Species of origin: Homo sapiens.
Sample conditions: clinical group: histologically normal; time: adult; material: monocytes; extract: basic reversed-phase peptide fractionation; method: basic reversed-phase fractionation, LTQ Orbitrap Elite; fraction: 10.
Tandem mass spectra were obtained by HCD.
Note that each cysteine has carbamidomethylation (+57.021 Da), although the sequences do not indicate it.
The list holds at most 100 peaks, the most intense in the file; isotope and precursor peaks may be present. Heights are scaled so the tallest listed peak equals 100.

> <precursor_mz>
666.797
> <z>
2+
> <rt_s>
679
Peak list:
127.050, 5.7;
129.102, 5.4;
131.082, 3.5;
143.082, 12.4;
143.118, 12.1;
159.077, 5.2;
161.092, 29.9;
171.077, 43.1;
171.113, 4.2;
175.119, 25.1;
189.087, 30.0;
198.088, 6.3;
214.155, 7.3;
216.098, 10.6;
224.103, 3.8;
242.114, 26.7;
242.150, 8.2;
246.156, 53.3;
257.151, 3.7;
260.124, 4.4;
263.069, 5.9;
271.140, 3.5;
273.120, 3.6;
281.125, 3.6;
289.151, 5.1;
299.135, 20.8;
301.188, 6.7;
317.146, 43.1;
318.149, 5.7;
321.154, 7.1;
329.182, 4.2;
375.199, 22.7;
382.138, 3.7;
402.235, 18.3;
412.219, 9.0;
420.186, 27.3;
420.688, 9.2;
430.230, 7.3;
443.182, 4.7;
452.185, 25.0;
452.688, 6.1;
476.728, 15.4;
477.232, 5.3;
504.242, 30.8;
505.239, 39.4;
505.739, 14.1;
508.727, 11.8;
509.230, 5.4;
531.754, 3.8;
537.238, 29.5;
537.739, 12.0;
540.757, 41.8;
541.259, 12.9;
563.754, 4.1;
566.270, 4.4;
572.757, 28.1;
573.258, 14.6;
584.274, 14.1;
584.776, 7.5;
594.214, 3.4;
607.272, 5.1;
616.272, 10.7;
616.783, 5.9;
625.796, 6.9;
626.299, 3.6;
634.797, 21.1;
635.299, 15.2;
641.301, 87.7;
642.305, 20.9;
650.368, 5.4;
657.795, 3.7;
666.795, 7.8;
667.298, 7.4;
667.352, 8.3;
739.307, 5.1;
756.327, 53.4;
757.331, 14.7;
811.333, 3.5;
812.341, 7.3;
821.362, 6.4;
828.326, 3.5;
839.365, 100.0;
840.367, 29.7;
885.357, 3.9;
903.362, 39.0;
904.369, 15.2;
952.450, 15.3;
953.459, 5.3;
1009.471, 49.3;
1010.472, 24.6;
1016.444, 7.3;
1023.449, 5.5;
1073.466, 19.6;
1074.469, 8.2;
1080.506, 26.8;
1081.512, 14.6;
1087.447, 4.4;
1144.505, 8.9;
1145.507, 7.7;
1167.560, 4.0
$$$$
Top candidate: TSAGIM(+15.99)DHEEAR - high, 99%
Modifications: oxidation on M6
Elemental formula: C52H85N17O22S
Calculated monoisotopic mass: 1331.5776 Da
Bond coverage: 11 of 11
Protein's organism: Homo sapiens
Observed mass: 1331.579 Da
Annotated peaks:
m/z 131.082: SA-CO internal
m/z 143.118: GI-CO internal
m/z 159.077: SA internal
m/z 161.092: a(2)+
m/z 171.077: b(2)-H2O+
m/z 171.113: GI internal
m/z 175.119: y(1)+
m/z 189.087: b(2)+
m/z 198.088: SAG-H2O internal
m/z 216.098: SAG internal
m/z 242.114: b(3)-H2O+
m/z 242.150: AGI internal
m/z 246.156: y(2)+
m/z 260.124: b(3)+
m/z 263.069: M(+15.99)D internal
m/z 289.151: a(4)+
m/z 299.135: b(4)-H2O+
m/z 317.146: b(4)+
m/z 318.149: GIM(+15.99) internal
m/z 329.182: SAGI internal
m/z 375.199: y(3)+
m/z 382.138: DHE internal
m/z 402.235: a(5)+
m/z 412.219: b(5)-H2O+
m/z 420.186: y(7)-CH4SO++
m/z 420.688: y(7)-CH4SO++ M+1
m/z 430.230: b(5)+
m/z 443.182: y(7)-H2O++
m/z 452.185: y(7)++
m/z 452.688: y(7)++ M+1
m/z 476.728: y(8)-CH4SO++
m/z 477.232: y(8)-CH4SO++ M+1
m/z 504.242: y(4)+
m/z 505.239: y(9)-CH4SO++
m/z 505.739: y(9)-CH4SO++ M+1
m/z 508.727: y(8)++
m/z 509.230: y(8)++ M+1
m/z 537.238: y(9)++
m/z 537.739: y(9)++ M+1
m/z 540.757: y(10)-CH4SO++
m/z 541.259: y(10)-CH4SO++ M+1
m/z 563.754: y(10)-H2O++
m/z 572.757: y(10)++
m/z 573.258: y(10)++ M+1
m/z 584.274: y(11)-CH4SO++
m/z 584.776: y(11)-CH4SO++ M+1
m/z 607.272: y(11)-H2O++
m/z 616.272: y(11)++
m/z 634.797: p-CH4SO++
m/z 635.299: p-CH4SO++ M+1
m/z 641.301: y(5)+
m/z 642.305: y(5)+ M+1
m/z 657.795: p-H2O++
m/z 666.795: p++
m/z 667.298: p++ M+1
m/z 739.307: y(6)-NH3+
m/z 756.327: y(6)+
m/z 757.331: y(6)+ M+1
m/z 839.365: y(7)-CH4SO+
m/z 840.367: y(7)-CH4SO+ M+1
m/z 885.357: y(7)-H2O+
m/z 903.362: y(7)+
m/z 904.369: y(7)+ M+1
m/z 952.450: y(8)-CH4SO+
m/z 953.459: y(8)-CH4SO+ M+1
m/z 1009.471: y(9)-CH4SO+
m/z 1010.472: y(9)-CH4SO+ M+1
m/z 1016.444: y(8)+
m/z 1073.466: y(9)+
m/z 1074.469: y(9)+ M+1
m/z 1080.506: y(10)-CH4SO+
m/z 1081.512: y(10)-CH4SO+ M+1
m/z 1087.447: b(10)+
m/z 1144.505: y(10)+
m/z 1145.507: y(10)+ M+1